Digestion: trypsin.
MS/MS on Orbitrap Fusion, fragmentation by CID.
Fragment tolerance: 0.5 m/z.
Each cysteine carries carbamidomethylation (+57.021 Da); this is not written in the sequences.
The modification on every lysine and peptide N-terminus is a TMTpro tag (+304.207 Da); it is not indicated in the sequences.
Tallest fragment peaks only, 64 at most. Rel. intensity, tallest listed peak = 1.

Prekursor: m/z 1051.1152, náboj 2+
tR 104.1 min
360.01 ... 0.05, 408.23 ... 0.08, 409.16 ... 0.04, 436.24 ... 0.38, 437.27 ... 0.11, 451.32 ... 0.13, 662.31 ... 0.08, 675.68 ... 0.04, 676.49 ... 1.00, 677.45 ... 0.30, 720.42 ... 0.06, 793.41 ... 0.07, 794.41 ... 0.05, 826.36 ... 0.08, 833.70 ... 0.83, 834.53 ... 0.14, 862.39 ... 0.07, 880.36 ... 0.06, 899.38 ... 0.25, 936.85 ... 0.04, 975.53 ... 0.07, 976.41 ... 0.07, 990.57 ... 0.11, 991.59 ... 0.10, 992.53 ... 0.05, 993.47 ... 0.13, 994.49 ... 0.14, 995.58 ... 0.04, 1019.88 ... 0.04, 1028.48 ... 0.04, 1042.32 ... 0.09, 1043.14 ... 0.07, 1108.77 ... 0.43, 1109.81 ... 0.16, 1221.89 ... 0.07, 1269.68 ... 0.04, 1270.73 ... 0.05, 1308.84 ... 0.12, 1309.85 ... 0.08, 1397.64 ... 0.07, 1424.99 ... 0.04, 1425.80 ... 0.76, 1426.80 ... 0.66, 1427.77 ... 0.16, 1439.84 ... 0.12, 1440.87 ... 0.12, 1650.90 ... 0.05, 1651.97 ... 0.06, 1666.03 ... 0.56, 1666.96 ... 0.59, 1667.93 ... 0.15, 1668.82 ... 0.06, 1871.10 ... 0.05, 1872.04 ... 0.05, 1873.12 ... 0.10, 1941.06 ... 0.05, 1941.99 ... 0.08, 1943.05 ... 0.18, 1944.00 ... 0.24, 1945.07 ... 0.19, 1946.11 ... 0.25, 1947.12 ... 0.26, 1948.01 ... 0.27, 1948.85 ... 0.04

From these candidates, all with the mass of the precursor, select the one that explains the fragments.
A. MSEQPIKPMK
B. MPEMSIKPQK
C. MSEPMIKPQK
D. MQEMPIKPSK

B: MPEMSIKPQK. b and y ions matched in the spectrum: 7 for A, 17 for B, 12 for C and 6 for D.

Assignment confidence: 0.99
Fragment annotation: a1 (408.23); b1 (436.24); b1 isotope (437.27); y1 (451.32); b3 (662.31); y3 (676.49); y3 isotope (677.45); y7^2+ (720.42); b4 (793.41); y9^2+ (833.70); b5-H2O (862.39); b5 (880.36); b6-H2O (975.53); b6 (993.47); precursor-H2O^2+ (1042.32); y4 (1108.77); y4 isotope (1109.81); y5 (1221.89); y6 (1308.84); y6 isotope (1309.85); b7 (1425.80); b7 isotope (1426.80); y7 (1439.84); y7 isotope (1440.87); b9 (1650.90); y9 (1666.03); y9 isotope (1666.96)